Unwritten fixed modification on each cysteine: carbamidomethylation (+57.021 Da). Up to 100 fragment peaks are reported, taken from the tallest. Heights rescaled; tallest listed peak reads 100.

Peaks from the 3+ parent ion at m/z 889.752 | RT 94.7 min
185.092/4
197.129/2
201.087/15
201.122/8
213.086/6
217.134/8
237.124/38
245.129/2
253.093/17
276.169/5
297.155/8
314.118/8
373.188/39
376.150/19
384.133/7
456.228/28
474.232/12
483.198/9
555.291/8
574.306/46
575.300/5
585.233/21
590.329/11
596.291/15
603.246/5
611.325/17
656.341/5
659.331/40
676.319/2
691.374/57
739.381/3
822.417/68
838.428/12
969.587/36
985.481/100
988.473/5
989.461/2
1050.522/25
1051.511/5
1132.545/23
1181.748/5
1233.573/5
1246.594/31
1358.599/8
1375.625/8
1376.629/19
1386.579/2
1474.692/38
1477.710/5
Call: EAMSTTPFQTVVENFYMTNSITR
Reliability: 90%
Modifications: none; Theoretical neutral mass: 2666.2356 Da; Explained intensity: 50%; Bond coverage: 10 of 22; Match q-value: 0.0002; Order taken from the database: E1-A2, M3-V11, N19-I21, T22-R23
Peak identities: 276.17 is y2+ | 590.33 is y5+ | 691.37 is y6+ | 822.42 is y7+ | 985.48 is y8+ | 1132.55 is y9+ | 1246.59 is y10+ | 1375.63 is y11+ | 1474.69 is y12+ | 201.09 is b2+ | 1358.60 is y11-NH3+ | 314.12 is b3-H2O+ | 603.25 is b6-H2O+ | 201.12 is internal-TV | 217.13 is internal-PF-CO | 245.13 is internal-PF | 373.19 is internal-PFQ

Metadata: The sample is from Arabidopsis thaliana. Sample conditions: strain: Col-0; material: roots; treatment: naphthyl acetic acid; dose: 5 µM; time: 3 days after treatment (17 days growth); medium: 0.3x Murashige and Skoog, 1% sucrose, liquid; extract: anti-GFP co-immunoprecipitation of crosslinked microsomes. The protease used was trypsin. Spectrometer: Q Exactive.